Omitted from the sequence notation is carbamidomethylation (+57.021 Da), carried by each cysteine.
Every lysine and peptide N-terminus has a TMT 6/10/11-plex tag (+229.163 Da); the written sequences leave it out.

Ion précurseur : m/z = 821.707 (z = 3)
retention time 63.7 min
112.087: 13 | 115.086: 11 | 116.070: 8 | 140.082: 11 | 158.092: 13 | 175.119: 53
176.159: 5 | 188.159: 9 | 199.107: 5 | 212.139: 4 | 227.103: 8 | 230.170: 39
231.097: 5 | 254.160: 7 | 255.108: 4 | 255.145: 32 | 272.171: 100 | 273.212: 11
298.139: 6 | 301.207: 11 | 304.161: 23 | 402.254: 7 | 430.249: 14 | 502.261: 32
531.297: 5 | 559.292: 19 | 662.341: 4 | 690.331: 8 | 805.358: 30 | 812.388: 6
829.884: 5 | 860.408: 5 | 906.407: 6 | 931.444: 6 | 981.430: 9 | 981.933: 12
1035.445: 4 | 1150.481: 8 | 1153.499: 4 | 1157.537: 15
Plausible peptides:
- AEEMDTEDRPEASGVDTEPR (prob. 99%)
Molecular formula: C96[13C]4H160N27[15N]O42S
Calculated mass: 2462.1070 Da
Backbone bonds with an ion: 14 of 19
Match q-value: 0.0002
Source protein: EH domain-binding protein 1-like protein 1 (EHBP1L1, Q8N3D4)
Species: Homo sapiens
Order not fixed by the main ion series: P10-E11, S13-D16, T17-E18
Fragment matches:
112.09 → imm(R-NH3)
158.09 → y1-NH3
175.12 → y1
199.11 → int PE-CO
227.10 → int PE
230.17 → whole tag
231.10 → int TE
254.16 → y2-H2O
255.15 → y2-NH3
272.17 → y2
273.21 → a1
298.14 → int PEA
301.21 → b1
402.25 → a2
430.25 → b2
502.26 → y4
531.30 → a3
559.29 → b3
662.34 → a4
690.33 → b4
805.36 → b5
829.88 → y15++
860.41 → y8
906.41 → b6
931.44 → y9
981.43 → b16++
981.93 → b16++ isotope
1035.45 → b7
1150.48 → b8
1157.54 → y11

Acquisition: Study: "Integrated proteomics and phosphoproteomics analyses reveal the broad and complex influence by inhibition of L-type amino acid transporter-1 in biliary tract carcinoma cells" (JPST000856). Sample: Homo sapiens. Recorded for this sample: strain: KKU-213; material: biliary tract cancer cells; extract: whole proteome. Digestion was done with trypsin. The measurements were made on Q Exactive.